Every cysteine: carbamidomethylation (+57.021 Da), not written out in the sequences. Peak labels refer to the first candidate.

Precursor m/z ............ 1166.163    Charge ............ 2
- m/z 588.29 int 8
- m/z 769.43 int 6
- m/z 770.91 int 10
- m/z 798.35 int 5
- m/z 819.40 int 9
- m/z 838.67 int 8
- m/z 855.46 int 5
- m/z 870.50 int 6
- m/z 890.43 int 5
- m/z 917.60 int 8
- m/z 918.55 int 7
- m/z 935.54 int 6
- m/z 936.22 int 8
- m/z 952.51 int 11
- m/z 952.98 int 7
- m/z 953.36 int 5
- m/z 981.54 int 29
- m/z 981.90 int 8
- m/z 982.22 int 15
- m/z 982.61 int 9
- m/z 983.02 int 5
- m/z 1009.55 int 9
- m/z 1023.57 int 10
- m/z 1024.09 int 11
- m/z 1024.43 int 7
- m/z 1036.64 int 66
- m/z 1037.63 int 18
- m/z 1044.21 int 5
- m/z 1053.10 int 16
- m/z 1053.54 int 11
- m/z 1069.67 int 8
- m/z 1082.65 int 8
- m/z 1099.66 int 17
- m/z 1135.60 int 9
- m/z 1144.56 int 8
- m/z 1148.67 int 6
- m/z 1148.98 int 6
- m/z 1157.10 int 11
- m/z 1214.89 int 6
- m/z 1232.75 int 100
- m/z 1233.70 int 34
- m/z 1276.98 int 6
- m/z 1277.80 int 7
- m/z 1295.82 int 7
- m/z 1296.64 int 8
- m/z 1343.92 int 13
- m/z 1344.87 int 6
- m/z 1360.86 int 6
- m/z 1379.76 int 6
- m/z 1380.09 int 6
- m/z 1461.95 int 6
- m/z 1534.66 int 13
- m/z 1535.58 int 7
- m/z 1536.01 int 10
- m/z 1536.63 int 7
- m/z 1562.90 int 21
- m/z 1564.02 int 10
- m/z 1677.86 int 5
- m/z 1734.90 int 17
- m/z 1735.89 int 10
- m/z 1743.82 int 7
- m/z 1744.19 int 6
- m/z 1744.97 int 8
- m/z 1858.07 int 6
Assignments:
| m/z | ion |
|---|---|
| 588.29 | y6 |
| 838.67 | y8 |
| 1036.64 | y10 |
| 1135.60 | y11 |
| 1232.75 | y12 |
| 1360.86 | y13 |
| 1461.95 | y14 |
| 1562.90 | y15 |
| 1677.86 | y16 |
| 1734.90 | y17 |
| 952.98 | y19^2+ |
| 1009.55 | y20^2+ |
| 1053.10 | y21^2+ |
| 769.43 | b8 |
| 870.50 | b9 |
| 1099.66 | b11 |
| 1295.82 | b13 |
| 1082.65 | b11-17 |
| 1277.80 | b13-18 |
| 1157.10 | precursor-18^2+ |
| 1037.63 | y10 isotope |
| 1233.70 | y12 isotope |
| 1296.64 | b13 isotope |
| 1564.02 | y15 isotope |
| 1735.89 | y17 isotope |
Match: IISLGIGDTTQPVPTHILSGLAK 99%
PTMs: none; Explained intensity: 57%; Source protein: Aminotransferase class I/classII large domain-containing protein (AB1Y20_015274, A0AB34JX97); Residues: 82-104; Species: Prymnesium parvum; Neutral mass: 2330.311 Da

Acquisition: The sample derives from Prymnesium parvum. Proteolysis: trypsin. Instrument and fragmentation method: Orbitrap Fusion, CID. The fragment scans are low resolution (about ±0.5 m/z).